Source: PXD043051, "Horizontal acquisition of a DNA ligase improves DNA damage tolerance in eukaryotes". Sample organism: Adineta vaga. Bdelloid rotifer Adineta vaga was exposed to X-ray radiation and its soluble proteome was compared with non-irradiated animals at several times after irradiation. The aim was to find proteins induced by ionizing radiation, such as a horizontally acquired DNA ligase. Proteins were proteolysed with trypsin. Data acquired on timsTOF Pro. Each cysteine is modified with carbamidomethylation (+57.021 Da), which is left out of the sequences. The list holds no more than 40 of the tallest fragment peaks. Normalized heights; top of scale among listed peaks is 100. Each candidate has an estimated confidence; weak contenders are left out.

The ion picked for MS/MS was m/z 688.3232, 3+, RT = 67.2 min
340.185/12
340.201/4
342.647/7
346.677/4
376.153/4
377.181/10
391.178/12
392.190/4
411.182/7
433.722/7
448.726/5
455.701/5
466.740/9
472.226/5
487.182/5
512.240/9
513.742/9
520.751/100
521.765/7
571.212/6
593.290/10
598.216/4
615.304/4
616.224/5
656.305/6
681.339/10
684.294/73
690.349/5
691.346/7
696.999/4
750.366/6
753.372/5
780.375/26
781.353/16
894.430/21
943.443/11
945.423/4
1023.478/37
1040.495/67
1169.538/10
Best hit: CIHCIPIEPYDEEFLK 99%
PTMs: only the fixed ones; Formula: C93H139N21O28S2; Calculated monoisotopic mass: 2061.9540 Da; Bonds covered: 8 of 15
Ion assignments: 340.185 int(PIE), 342.647 b(5)^2, 376.153 int(PYD), 391.178 b(6)^2, 411.182 b(3), 472.226 y(7)^2, 512.240 b(8)^2, 520.751 y(8)^2, 571.212 b(4), 656.305 a(5), 681.339 y(11)-18^2, 684.294 b(5), 690.349 y(11)^2, 780.375 y(6), 781.353 b(6), 894.430 b(7), 943.443 y(7), 1023.478 b(8), 1040.495 y(8), 1169.538 y(9)